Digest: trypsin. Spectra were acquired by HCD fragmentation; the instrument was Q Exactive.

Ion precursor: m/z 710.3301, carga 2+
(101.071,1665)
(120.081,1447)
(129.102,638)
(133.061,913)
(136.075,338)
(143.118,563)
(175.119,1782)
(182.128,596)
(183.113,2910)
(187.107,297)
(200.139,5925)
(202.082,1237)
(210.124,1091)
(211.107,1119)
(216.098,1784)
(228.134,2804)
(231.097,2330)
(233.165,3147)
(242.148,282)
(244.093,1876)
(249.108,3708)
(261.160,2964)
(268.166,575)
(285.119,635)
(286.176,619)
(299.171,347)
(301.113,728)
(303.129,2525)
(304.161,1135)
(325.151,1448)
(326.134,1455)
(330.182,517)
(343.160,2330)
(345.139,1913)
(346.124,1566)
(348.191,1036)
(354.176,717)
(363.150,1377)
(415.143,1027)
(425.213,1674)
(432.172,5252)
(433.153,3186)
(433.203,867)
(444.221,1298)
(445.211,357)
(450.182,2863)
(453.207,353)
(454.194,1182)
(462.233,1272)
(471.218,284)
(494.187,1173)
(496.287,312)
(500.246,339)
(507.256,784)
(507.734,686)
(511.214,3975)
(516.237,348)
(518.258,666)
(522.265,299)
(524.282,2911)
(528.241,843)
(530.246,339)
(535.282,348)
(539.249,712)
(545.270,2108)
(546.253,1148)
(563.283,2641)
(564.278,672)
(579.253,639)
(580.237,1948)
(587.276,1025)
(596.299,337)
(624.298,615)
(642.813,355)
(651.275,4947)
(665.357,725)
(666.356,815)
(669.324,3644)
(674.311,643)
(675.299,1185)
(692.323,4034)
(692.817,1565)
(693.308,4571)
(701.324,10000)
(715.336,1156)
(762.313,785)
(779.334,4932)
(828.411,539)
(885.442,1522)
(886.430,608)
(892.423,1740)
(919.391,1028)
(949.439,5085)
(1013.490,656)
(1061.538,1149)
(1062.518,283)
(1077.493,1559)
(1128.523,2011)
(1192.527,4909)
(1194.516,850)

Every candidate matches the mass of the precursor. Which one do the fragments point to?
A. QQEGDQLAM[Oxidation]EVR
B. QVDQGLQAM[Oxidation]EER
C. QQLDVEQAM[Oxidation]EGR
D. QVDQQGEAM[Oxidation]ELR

Choice B (QVDQGLQAM[Oxidation]EER). The b and y ion matches total 1 for A, 15 for B, 2 for C and 9 for D.

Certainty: 99%
Fragment ions: a1 (101.071), y1 (175.119), a2 (200.139), b2-H2O (210.124), b2-NH3 (211.107), int. DQ-CO (216.098), b2 (228.134), int. LQ (242.148), int. DQ (244.093), int. QGL (299.171), int. DQG (301.113), y2 (304.161), b3-H2O (325.151), b3-NH3 (326.134), b3 (343.160), y3 (433.203), b4-H2O (453.207), b4-NH3 (454.194), b4 (471.218), a5 (500.246), y9-CH4SO++ (507.256), b5-NH3 (511.214), y4-CH4SO (516.237), b5 (528.241), y9-H2O++ (530.246), y9++ (539.249), y4 (580.237), y5-CH4SO (587.276), b6-NH3 (624.298), y5 (651.275), precursor-H2O++ (701.324), y6-CH4SO (715.336), y6-NH3 (762.313), y6 (779.334), y8-CH4SO (885.442), y7 (892.423), y8 (949.439), y9 (1077.493), y10-CH4SO (1128.523), y10 (1192.527)